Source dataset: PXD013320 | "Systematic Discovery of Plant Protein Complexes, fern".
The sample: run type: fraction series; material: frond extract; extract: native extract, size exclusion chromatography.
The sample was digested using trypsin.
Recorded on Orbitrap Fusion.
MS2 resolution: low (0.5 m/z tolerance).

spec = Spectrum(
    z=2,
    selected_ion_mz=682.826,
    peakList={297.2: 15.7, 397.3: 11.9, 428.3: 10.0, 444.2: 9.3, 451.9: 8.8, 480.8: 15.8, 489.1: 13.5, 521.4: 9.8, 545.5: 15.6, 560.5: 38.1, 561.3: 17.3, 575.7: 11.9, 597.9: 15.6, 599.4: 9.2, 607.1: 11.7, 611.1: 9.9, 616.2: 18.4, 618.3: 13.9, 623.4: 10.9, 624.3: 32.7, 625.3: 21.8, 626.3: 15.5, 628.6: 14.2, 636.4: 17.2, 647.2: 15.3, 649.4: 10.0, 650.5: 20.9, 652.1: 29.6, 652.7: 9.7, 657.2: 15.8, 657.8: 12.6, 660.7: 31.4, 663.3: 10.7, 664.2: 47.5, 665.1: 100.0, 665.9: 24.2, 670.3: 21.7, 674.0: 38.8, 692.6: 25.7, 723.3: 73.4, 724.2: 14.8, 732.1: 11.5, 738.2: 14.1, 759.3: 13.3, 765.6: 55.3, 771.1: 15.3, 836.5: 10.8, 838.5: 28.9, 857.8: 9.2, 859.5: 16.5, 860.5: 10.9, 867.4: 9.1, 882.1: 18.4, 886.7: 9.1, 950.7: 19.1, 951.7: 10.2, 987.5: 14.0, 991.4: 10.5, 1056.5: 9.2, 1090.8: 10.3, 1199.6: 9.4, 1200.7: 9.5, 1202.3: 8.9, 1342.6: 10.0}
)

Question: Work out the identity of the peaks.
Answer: 560.5 (y5); 723.3 (y6); 836.5 (y7); 950.7 (y8); 991.4 (b10); 397.3 (b5-H2O); 624.3 (b7-H2O); 1200.7 (b12-H2O); 674.0 (p-H2O^2); 561.3 (y5+i); 724.2 (y6+i); 951.7 (y8+i)

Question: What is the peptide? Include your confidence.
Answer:
#1 EGGGNNIYGENIK (0.99)

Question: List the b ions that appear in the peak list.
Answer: b10.

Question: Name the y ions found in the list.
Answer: y5, y6, y7 and y8.

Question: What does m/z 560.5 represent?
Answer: The annotation at m/z 560.5 is y5, which stands for the last 5 residues (GENIK), charge 1+.

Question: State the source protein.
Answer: Glutathione synthetase (KP509_12G085000, A0A8T2TRH1), residues 426 to 438.